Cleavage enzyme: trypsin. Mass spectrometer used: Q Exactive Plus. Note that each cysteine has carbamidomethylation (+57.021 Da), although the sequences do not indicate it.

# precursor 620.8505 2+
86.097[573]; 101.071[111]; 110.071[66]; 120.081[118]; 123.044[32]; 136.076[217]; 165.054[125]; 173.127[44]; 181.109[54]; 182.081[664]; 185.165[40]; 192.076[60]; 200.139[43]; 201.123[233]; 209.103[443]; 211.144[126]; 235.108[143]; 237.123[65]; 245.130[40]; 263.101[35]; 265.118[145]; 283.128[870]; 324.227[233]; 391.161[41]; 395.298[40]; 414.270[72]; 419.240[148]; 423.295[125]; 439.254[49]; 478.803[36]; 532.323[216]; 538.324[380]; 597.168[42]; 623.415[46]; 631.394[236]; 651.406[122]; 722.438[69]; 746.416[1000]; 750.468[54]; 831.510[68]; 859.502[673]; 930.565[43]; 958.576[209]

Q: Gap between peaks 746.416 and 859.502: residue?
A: The gap is 113.086, which matches leucine or isoleucine (L/I), residue mass 113.084.

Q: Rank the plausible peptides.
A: AHPLLVDIVTY
How sure: 0.99
Competing matches: -

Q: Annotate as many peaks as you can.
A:
182.08  y1
283.13  y2
209.10  b2
419.24  b4
532.32  b5
631.39  b6
746.42  b7
859.50  b8
958.58  b9
265.12  y2-H2O
181.11  a2
831.51  a8
173.13  int. VT-CO
201.12  int. VT
211.14  int. PL
324.23  int. PLL
423.30  int. PLLV
538.32  int. PLLVD
651.41  int. PLLVDI
86.10  L/I immonium
110.07  H immonium
136.08  Y immonium

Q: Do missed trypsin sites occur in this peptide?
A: No, none.

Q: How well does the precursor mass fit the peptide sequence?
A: Expected m/z 620.8504; deviation +0.1 ppm.

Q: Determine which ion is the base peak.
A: The signal at m/z 746.416 is annotated b7: the first 7 residues (AHPLLVD), charge 1+.

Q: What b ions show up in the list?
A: b2, b4, b5, b6, b7, b8 and b9.